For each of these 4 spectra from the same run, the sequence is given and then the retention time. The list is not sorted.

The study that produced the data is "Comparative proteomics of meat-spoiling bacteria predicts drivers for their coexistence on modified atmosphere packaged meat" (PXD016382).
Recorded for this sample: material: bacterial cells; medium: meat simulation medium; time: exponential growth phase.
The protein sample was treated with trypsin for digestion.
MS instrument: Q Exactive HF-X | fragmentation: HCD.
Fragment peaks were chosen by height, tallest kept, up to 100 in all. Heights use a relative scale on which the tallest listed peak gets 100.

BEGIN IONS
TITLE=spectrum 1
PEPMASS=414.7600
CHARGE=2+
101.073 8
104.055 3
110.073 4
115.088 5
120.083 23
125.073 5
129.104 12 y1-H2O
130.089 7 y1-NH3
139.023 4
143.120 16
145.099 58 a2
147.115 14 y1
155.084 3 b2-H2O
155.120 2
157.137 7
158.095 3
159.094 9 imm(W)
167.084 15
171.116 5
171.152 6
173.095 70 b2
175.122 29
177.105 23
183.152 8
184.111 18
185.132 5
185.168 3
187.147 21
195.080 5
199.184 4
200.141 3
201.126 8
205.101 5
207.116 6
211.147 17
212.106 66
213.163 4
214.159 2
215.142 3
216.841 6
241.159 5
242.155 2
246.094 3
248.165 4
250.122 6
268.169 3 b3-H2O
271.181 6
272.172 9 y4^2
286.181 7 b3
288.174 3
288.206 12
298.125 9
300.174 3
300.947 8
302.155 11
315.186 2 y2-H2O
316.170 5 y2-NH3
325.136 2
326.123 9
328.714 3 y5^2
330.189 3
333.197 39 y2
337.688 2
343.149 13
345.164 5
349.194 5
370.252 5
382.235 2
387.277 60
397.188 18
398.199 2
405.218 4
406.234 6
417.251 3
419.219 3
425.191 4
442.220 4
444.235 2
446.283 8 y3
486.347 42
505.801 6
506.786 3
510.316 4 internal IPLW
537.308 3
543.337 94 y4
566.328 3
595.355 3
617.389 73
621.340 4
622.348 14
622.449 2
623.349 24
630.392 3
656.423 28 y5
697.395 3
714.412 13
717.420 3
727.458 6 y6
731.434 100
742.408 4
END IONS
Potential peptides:
1) TAIPLWK (0.99)
RT (min): 49.3

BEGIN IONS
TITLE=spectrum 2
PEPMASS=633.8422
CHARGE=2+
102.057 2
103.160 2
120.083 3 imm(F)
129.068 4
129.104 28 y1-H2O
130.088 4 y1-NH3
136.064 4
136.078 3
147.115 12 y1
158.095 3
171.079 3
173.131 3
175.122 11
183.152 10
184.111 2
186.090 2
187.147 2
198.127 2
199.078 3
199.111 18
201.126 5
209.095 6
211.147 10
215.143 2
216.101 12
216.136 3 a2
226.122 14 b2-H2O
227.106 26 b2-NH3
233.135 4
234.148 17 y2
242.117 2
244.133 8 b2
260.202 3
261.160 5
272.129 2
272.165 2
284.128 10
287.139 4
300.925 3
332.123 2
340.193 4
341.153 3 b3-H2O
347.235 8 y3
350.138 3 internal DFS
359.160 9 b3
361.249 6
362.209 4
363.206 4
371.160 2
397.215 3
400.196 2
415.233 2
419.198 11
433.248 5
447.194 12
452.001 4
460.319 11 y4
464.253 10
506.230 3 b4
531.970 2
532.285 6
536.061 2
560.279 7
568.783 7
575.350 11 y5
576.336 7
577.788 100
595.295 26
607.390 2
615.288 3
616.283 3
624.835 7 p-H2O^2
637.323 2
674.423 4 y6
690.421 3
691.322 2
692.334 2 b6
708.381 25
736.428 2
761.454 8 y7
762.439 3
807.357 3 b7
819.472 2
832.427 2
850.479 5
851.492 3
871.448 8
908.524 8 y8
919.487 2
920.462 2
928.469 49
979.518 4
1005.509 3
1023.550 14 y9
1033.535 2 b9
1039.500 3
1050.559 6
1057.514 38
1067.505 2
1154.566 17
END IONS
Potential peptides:
1) DKDFSVN[Deamidated]IISK (0.99)
RT (min): 43.1

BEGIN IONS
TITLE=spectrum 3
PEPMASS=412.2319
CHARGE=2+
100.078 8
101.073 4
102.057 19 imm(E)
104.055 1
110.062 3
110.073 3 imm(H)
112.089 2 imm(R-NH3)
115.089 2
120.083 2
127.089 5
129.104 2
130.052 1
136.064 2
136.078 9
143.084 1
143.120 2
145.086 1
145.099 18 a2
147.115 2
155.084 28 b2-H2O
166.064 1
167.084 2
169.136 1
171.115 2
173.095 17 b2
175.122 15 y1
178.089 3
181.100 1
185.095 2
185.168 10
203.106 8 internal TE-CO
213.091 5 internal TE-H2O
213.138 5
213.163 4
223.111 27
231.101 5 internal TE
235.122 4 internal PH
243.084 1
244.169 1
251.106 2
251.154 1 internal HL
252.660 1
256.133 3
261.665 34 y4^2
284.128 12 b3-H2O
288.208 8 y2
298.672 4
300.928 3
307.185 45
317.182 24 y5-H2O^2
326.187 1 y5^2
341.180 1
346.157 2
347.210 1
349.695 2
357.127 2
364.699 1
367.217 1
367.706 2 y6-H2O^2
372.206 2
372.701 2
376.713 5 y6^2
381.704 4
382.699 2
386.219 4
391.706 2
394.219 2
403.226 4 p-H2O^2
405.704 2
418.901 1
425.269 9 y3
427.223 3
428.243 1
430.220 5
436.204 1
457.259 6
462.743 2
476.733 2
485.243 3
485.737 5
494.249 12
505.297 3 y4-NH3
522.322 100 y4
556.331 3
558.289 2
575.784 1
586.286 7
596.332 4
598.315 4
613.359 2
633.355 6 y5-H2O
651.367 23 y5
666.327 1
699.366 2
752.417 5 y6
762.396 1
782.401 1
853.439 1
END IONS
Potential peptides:
1) ATEPHLR (0.99)
RT (min): 27.0

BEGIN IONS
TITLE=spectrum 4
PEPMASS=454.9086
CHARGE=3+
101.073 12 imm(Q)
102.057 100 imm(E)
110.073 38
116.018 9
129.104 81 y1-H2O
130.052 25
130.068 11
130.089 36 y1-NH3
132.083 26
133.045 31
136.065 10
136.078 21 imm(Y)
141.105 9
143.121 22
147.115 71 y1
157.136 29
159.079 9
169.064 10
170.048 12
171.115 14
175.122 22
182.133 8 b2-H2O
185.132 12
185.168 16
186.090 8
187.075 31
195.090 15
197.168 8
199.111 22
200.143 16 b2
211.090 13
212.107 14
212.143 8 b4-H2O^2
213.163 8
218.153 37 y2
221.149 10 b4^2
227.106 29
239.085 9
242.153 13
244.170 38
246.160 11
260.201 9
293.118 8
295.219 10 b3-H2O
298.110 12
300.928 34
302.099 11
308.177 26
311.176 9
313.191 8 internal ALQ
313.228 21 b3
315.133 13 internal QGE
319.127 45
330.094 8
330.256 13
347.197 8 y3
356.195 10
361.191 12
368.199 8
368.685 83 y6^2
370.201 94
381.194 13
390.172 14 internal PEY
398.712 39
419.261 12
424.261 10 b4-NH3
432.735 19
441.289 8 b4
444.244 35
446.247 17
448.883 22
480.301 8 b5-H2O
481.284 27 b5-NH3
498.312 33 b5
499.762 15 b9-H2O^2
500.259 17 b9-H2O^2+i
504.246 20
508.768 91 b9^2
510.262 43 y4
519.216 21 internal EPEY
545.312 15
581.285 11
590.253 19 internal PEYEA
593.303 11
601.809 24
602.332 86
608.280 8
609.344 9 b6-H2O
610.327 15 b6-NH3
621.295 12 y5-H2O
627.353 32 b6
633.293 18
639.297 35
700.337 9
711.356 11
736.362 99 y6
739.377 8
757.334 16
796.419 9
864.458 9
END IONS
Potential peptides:
1) KALQGEPEYEAK (0.99)
RT (min): 27.9